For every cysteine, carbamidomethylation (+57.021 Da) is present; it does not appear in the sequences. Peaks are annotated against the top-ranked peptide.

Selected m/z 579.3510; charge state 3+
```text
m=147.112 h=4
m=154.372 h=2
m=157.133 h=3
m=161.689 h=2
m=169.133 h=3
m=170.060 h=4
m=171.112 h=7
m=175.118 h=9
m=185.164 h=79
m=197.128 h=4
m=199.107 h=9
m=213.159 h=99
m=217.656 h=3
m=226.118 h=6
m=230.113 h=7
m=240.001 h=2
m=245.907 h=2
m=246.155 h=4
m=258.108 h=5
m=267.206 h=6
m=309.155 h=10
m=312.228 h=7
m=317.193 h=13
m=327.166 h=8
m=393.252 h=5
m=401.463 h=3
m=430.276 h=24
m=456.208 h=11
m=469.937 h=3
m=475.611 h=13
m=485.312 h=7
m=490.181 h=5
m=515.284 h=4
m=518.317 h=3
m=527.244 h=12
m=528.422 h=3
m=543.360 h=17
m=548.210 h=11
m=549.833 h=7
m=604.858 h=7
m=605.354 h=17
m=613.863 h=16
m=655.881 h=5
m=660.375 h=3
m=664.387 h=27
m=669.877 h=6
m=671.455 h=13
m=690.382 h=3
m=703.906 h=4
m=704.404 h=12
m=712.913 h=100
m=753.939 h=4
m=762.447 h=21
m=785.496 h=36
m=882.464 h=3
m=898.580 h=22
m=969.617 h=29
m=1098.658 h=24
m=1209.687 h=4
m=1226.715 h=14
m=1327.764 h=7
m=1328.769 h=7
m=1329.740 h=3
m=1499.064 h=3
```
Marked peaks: 175.118 -> y1 +R; 246.155 -> y2 +A; 317.193 -> y3 +A; 430.276 -> y4 +I; 543.360 -> y5 +L; 671.455 -> y6 +K; 785.496 -> y7 +N; 393.252 -> y7++; 898.580 -> y8 +I; 969.617 -> y9 +A; 485.312 -> y9++; 1098.658 -> y10 +E; 549.833 -> y10++; 1226.715 -> y11 +Q; 613.863 -> y11++; 1327.764 -> y12 +T; 664.387 -> y12++; 712.913 -> y13++ +P; 475.611 -> y13+++; 762.447 -> y14++ +V; 213.159 -> b2 +VL; 312.228 -> b3 +V; 1209.687 -> y11-NH3; 604.858 -> y11-H2O++; 605.354 -> y11-NH3++; 703.906 -> y13-H2O++; 704.404 -> y13-NH3++; 753.939 -> y14-NH3++; 185.164 -> a2; 169.133 -> int. VP-CO; 171.112 -> int. PT-CO; 197.128 -> int. VP; 199.107 -> int. PT; 230.113 -> int. TQ; 258.108 -> int. QE; 309.155 -> int. PTQ-H2O; 327.166 -> int. PTQ; 456.208 -> int. PTQE; 527.244 -> int. PTQEA; 1328.769 -> y12 iso1
Interpretation: VLVPTQEAINKLIAAR
Match confidence: 0.99
Not ruled out: nothing close
Modifications: none | Precursor error: -2.6 ppm | Explained intensity: 89% | Backbone bonds with an ion: 14 of 15 | Species: Flavobacterium johnsoniae

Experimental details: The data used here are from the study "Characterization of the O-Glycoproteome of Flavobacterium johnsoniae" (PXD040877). The sample was prepared from Flavobacterium johnsoniae UW101. The protein sample was treated with trypsin for digestion. The instrument was Orbitrap Fusion Lumos.